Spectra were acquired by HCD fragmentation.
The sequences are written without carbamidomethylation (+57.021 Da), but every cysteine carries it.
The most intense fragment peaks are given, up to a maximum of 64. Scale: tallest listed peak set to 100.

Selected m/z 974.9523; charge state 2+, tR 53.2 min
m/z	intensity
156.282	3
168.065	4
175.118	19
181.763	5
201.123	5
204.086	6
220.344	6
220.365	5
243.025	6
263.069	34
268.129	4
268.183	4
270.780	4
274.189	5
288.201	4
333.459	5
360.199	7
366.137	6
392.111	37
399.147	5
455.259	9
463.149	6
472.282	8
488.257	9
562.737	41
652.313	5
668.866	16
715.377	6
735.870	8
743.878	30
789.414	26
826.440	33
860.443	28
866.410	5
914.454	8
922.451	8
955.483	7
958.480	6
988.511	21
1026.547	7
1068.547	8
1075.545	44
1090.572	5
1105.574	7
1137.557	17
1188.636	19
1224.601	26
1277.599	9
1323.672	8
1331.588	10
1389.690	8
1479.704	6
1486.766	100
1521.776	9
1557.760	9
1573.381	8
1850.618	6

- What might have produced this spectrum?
  M[Oxidation]DEAPSNLSQASTLQANR (confidence 99%)

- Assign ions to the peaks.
  y14 = 1486.766; y10 = 1075.545; b3 = 392.111; b2 = 263.069; y14 2+ = 743.878; y8 = 860.443; y7 = 789.414; y9 = 988.511; y11 = 1188.636; y1 = 175.118; y4 = 488.257; y13 = 1389.690; y3 = 360.199; b4 = 463.149; b4-CH4SO = 399.147; int. LS = 201.123